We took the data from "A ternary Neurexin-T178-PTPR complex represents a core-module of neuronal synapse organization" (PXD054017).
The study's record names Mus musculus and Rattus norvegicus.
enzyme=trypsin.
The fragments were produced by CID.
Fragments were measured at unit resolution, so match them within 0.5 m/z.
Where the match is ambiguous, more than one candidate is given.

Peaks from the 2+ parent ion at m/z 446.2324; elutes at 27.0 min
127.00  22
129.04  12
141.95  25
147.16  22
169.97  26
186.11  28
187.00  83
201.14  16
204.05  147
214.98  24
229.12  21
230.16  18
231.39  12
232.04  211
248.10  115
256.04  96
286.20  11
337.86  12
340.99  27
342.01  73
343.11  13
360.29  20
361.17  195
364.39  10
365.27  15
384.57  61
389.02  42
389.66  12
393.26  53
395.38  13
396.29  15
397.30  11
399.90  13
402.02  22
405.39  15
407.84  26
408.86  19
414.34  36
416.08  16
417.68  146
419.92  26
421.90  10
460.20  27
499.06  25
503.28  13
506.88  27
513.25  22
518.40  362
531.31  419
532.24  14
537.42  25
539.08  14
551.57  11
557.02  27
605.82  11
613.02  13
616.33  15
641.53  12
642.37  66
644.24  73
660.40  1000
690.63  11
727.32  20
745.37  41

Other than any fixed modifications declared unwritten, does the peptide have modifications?
Yes. Mods: propionamide on C2.

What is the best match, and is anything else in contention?
GC[+71.0371]EVALTK, 90%

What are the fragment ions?
y(1)	147.16
a(2)	204.05
b(2)	232.04
y(2)	248.10
b(3) or y(3)	361.17
y(4)-H2O	414.34
y(7) 2+	417.68
b(4)	460.20
y(5)	531.31
y(5) isotope	532.24
y(6)-H2O	642.37
b(6)	644.24
y(6)	660.40
b(7)	745.37

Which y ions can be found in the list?
y1, y2, y5, y6 and y7.

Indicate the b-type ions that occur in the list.
b2, b4, b6 and b7.

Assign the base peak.
Assignment for m/z 660.40: y(6), i.e. the last 6 residues (EVALTK), charge 1+.

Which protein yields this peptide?
MKIAA0743 protein (mKIAA0743, Q6ZQ56, Mus musculus), residues 800 to 807 (shared; other genes: 2).